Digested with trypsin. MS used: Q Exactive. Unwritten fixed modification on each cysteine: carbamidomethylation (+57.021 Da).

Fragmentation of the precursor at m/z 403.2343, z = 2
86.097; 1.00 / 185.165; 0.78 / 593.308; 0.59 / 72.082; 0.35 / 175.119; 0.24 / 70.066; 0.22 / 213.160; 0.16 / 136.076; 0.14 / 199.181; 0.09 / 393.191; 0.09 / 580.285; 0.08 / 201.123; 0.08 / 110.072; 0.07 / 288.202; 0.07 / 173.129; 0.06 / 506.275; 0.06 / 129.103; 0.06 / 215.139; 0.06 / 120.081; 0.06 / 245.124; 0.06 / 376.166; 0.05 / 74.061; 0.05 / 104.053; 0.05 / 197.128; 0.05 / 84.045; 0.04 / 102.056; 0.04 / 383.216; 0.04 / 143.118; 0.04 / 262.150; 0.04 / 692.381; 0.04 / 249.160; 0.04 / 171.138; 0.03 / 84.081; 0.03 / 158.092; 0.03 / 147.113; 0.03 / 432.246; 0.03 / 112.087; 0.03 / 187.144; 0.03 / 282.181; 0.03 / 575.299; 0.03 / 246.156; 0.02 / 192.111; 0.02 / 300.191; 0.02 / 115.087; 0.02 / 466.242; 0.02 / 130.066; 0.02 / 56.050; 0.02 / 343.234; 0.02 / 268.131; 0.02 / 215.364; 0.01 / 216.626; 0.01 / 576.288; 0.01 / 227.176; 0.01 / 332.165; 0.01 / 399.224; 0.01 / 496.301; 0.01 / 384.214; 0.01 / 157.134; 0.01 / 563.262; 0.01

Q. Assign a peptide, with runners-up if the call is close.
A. LVSLMSR (almost certain, 99%)

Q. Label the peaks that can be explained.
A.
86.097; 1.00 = Imm-L/I / 185.165; 0.78 = a2 / 593.308; 0.59 = y5 / 72.082; 0.35 = Imm-V / 175.119; 0.24 = y1 / 70.066; 0.22 = none / 213.160; 0.16 = b2 / 136.076; 0.14 = none / 199.181; 0.09 = none / 393.191; 0.09 = y3 / 580.285; 0.08 = none / 201.123; 0.08 = SL internal / 110.072; 0.07 = none / 288.202; 0.07 = none / 173.129; 0.06 = SL-CO internal / 506.275; 0.06 = y4 / 129.103; 0.06 = none / 215.139; 0.06 = none / 120.081; 0.06 = none / 245.124; 0.06 = y2-NH3 / 376.166; 0.05 = y3-NH3 / 74.061; 0.05 = none / 104.053; 0.05 = Imm-M / 197.128; 0.05 = none / 84.045; 0.04 = none / 102.056; 0.04 = none / 383.216; 0.04 = none / 143.118; 0.04 = none / 262.150; 0.04 = y2 / 692.381; 0.04 = y6 / 249.160; 0.04 = none / 171.138; 0.03 = none / 84.081; 0.03 = none / 158.092; 0.03 = y1-NH3 / 147.113; 0.03 = none / 432.246; 0.03 = none / 112.087; 0.03 = Imm-R-NH3 / 187.144; 0.03 = none / 282.181; 0.03 = b3-H2O / 575.299; 0.03 = y5-H2O / 246.156; 0.02 = none / 192.111; 0.02 = none / 300.191; 0.02 = b3 / 115.087; 0.02 = none / 466.242; 0.02 = none / 130.066; 0.02 = none / 56.050; 0.02 = none / 343.234; 0.02 = none / 268.131; 0.02 = none / 215.364; 0.01 = none / 216.626; 0.01 = none / 576.288; 0.01 = y5-NH3 / 227.176; 0.01 = none / 332.165; 0.01 = SLM internal / 399.224; 0.01 = none / 496.301; 0.01 = none / 384.214; 0.01 = none / 157.134; 0.01 = none / 563.262; 0.01 = none

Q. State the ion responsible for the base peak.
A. The peak at m/z 86.097 belongs to Imm-L/I, i.e. the immonium ion of leucine or isoleucine.

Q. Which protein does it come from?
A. Molybdenum binding protein (modA, Q0RC93), residues 98 to 104.

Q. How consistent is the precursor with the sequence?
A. The mass error is +1.6 ppm, as the calculated m/z is 403.2337.